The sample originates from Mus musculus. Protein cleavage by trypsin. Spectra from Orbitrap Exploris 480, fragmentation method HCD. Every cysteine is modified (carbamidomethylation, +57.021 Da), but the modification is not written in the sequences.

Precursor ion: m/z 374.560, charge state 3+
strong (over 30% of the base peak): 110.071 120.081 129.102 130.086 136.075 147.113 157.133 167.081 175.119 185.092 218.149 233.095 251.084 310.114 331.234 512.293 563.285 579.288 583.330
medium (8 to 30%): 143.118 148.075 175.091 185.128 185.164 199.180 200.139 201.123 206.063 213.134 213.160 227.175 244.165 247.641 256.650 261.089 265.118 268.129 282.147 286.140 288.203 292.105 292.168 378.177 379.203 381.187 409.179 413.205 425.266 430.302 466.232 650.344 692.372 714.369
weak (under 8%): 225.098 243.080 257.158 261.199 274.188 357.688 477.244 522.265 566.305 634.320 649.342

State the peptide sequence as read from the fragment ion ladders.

Precursor m/z 374.560, charge 3+, neutral mass 1120.658 Da.

y ions, from the C-terminus, starting at water plus a proton (19.018):
y1 147.113: +128.095 = K
y2 218.149: +71.036 = A
y3 331.234: +113.085 = L/I
y4 430.302: +99.068 = V
MH+ - last y ion: 691.36 = a gap that this step does not resolve

Starting from a proton (1.007), the b series reads from the N-terminus:
b(n) 310.114: +309.107 = a gap that this step does not resolve
b(n) 409.179: +99.065 = V
b(n) 522.265: +113.086 = L/I
b(n) 579.288: +57.023 = G
b(n) 692.372: +113.084 = L/I

Reading, N- to C-terminus: <gap 309.107>VLGLVLAK (unresolved stretches are given as masses). I and L are not distinguished.

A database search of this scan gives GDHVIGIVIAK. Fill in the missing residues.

309.107 = GDH (calculated 309.107)
Whole peptide: calculated 1120.660 Da, measured 1120.658.

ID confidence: confident
Explained peaks:
mz,ion
147.113,y1
218.149,y2
331.234,y3
430.302,y4
310.114,b3
409.179,b4
522.265,b5
579.288,b6
692.372,b7
129.102,y1-H2O
130.086,y1-NH3
200.139,y2-H2O
201.123,y2-NH3
292.105,b3-H2O
381.187,a4
110.071,imm H